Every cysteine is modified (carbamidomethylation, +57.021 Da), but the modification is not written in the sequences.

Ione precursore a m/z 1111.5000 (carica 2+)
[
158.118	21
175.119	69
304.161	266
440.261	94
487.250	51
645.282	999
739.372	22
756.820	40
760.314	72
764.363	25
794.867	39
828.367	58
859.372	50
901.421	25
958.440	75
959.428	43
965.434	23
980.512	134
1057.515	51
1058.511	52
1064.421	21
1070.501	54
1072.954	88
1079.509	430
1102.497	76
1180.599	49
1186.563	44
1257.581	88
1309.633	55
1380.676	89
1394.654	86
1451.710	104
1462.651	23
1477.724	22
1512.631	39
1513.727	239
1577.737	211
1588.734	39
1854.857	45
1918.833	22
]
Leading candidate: AATM(ox)TAAGHHAEVVVDPEDER [fairly high]
Mods: oxidation on M4
Theoretical neutral mass: 2221.0070 Da
Precursor mass error: -9.7 ppm
Protein: Bystin (BYSL, Q13895)
Position in protein: 111-131
Organism: Homo sapiens
Measured neutral mass: 2220.985 Da
Order taken from the database: A1-A7, G8-H9, P17-D19
Matched peaks: y1+ = 175.119 | y2+ = 304.161 | y5+ = 645.282 | y6+ = 760.314 | y7+ = 859.372 | y8+ = 958.440 | y9+ = 1057.515 | y10+ = 1186.563 | y11+ = 1257.581 | y12+ = 1394.654 | y14+ = 1588.734 | y14++ = 794.867 | b9+ = 828.367 | b10+ = 965.434 | b16+ = 1577.737 | b19+ = 1918.833 | y13-H2O+ = 1513.727 | b9-CH4SO+ = 764.363 | b10-CH4SO+ = 901.421 | b19-CH4SO+ = 1854.857 | parent-CH4SO++ = 1079.509 | parent-H2O++ = 1102.497 | y9+ isotope = 1058.511

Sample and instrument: Biological source: Homo sapiens. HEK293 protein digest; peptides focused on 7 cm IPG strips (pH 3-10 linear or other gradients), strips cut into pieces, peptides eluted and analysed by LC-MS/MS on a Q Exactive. The sample: run type: fraction series; strain: HEK293; material: cells; dose: 250 µg peptide; fraction: 03. The digestion used trypsin. Fragmentation type: HCD.